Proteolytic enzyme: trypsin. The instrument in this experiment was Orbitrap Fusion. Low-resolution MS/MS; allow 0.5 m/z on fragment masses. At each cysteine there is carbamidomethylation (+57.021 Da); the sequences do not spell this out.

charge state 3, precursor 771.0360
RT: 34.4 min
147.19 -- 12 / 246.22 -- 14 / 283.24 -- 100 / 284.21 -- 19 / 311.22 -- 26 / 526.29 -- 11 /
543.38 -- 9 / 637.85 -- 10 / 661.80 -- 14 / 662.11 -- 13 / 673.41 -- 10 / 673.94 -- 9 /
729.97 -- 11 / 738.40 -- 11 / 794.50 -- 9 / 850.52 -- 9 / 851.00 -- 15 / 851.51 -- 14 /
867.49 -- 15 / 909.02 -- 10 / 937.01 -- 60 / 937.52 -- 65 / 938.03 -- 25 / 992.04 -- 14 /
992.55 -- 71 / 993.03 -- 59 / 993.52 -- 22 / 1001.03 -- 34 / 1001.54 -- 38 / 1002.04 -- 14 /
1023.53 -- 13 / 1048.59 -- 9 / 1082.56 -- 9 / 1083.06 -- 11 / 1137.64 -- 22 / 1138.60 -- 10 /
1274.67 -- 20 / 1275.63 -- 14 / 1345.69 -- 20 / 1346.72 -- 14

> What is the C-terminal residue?
It is lysine (K).

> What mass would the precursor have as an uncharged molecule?
2310.086 Da, i.e. (m/z − 1.00728) × 3.

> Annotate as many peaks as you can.
147.19	y1+
246.22	y2+
738.40	y6+
867.49	y7+
1023.53	y9+
1137.64	y10+
1274.67	y11+
637.85	y11++
729.97	y13++
794.50	y14++
851.00	y15++
937.01	y17++
1001.03	y18++
1082.56	y19++
311.22	b2+
992.04	y18-H2O++
283.24	a2+
673.41	y12++ or b12++
1345.69	y12+ or b12+
1138.60	y10+ isotope
1275.63	y11+ isotope

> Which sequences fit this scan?
1. FYQGDLEIAHNGVETFDEVK [near certain, 99%]